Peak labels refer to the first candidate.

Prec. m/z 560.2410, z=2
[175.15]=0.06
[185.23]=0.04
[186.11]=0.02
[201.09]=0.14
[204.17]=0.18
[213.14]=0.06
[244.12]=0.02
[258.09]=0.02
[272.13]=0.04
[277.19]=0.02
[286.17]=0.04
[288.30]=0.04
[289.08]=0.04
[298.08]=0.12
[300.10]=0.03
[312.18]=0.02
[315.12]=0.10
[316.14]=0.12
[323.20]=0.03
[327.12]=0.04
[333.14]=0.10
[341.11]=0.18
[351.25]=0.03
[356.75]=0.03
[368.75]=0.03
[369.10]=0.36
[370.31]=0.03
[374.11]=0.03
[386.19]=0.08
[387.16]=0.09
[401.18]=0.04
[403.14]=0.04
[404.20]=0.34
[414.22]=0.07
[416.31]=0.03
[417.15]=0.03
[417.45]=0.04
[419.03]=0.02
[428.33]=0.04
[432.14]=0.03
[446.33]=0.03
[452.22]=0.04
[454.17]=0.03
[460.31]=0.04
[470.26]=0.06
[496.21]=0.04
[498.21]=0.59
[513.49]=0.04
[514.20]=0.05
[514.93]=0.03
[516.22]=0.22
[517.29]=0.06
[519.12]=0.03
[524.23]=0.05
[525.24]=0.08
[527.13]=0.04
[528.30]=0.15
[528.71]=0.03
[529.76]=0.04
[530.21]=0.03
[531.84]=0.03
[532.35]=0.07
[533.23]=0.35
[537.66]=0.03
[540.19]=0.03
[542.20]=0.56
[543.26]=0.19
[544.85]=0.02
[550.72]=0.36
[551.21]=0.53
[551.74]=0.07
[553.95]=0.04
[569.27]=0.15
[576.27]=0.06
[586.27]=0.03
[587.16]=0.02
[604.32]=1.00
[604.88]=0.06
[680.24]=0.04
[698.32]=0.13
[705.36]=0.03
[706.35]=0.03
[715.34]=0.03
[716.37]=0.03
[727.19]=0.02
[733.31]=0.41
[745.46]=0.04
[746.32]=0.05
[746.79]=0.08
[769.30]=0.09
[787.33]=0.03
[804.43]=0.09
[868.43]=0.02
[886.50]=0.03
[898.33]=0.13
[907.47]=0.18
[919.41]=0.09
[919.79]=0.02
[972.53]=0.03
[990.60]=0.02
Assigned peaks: 204.17 y2, 333.14 y3, 404.20 y4, 533.23 y5, 604.32 y6, 733.31 y7, 804.43 y8, 919.41 y9, 201.09 b2, 316.14 b3, 387.16 b4, 516.22 b5, 315.12 y3-H2O, 386.19 y4-H2O, 586.27 y6-H2O, 715.34 y7-H2O, 972.53 y10-H2O, 298.08 b3-H2O, 369.10 b4-H2O, 498.21 b5-H2O, 569.27 b6-H2O, 698.32 b7-H2O, 769.30 b8-H2O, 898.33 b9-H2O, 551.21 p-H2O(2+), 517.29 b5 M+1
Likeliest peptide: EADAEAEAEGK
P(correct): 0.99
Formula: C44H70N12O22
Theoretical neutral mass: 1118.4728 Da
Precursor mass error: -4.7 ppm
Cleavages seen: 8 of 10
From protein: CSD domain-containing protein (AB1Y20_000256, A0AB34K7L4)
Residues: 96-106
Organism: Prymnesium parvum
Precursor neutral mass: 1118.467 Da

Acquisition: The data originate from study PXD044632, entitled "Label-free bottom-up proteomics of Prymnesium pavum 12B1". Sample organism: Prymnesium parvum. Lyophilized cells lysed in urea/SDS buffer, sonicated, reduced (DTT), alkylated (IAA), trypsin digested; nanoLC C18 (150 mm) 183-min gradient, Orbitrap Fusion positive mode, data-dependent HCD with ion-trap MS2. Sample conditions: strain: 12B1; material: lyophilized cell pellet; extract: tryptic peptides (urea/SDS lysate). The proteins had been digested by trypsin. The spectra come from Orbitrap Fusion, and fragmentation was by CID. The fragment scans are low resolution (about ±0.5 m/z).